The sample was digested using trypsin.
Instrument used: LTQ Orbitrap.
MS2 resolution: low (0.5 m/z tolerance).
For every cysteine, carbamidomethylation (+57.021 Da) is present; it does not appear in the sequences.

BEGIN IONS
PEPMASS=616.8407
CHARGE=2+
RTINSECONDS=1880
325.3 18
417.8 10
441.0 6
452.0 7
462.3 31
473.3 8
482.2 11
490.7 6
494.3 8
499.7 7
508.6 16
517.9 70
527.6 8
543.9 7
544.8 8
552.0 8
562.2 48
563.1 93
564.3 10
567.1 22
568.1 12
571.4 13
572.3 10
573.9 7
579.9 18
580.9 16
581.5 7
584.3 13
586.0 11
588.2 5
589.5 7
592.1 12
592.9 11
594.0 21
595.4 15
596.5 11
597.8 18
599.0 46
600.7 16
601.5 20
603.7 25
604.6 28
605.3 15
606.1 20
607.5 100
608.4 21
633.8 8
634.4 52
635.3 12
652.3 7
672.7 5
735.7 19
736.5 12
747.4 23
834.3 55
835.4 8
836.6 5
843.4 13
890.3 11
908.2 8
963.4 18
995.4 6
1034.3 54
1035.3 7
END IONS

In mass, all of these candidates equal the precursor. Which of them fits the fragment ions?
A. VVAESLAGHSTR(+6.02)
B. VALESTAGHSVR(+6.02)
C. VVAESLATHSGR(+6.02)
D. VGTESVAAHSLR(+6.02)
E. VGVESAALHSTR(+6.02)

C (VVAESLATHSGR(+6.02)). Matched b and y ions stand at 11 for A, 3 for B, 15 for C, 3 for D and 1 for E.

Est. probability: 0.99
Explained peaks:
p-H2O^2+	607.5
y5	563.1
y10^2+	517.9
y8	834.3
y10	1034.3
y6	634.4
y4	462.3
y7	747.4
y9	963.4
y3	325.3
y6 isotope	635.3
y9^2+	482.2
b9-H2O	890.3
y8^2+	417.8
b9	908.2
y9-H2O^2+	473.3
y8 isotope	835.4
y10 isotope	1035.3
b7-H2O	652.3
b10	995.4